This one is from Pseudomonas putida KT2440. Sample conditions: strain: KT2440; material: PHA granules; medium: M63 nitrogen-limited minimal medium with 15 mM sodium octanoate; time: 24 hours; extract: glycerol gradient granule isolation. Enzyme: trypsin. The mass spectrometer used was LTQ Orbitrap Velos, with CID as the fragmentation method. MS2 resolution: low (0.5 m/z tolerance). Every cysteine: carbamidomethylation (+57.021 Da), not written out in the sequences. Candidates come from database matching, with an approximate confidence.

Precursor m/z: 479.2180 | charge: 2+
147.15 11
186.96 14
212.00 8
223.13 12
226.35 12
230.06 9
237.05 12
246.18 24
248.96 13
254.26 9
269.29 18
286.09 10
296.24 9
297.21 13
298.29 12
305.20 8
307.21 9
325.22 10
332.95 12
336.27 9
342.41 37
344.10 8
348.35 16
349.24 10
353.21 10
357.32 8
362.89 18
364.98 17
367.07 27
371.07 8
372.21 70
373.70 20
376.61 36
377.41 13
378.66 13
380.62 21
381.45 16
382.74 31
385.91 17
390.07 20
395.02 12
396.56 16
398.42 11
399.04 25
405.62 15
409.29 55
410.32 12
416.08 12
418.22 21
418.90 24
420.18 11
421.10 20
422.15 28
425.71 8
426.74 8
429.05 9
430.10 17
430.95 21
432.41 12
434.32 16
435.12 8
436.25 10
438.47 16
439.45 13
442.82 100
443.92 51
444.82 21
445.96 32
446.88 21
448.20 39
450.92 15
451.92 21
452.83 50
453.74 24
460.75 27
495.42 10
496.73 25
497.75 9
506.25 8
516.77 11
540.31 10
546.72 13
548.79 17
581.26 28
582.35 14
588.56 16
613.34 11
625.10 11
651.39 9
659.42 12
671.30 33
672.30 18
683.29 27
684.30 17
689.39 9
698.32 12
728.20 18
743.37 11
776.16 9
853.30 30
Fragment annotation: {"147.15": "y1 +K", "246.18": "y2 +V", "409.29": "y3 +Y", "581.26": "y5 +TA", "728.20": "y6 +M(ox)", "230.06": "b2 +ND", "212.00": "b2-H2O", "410.32": "y3 isotope", "582.35": "y5 isotope"}
Top candidate: NDM(ox)TAYVK, very likely
Formula: C40H64N10O15S
Calculated mass: 956.4273 Da
Precursor mass error: -6.1 ppm
Bond coverage: 5 of 7
Protein's organism: Pseudomonas putida
Observed mass: 956.421 Da
Order not fixed by the main ion series: N1-D2, T4-A5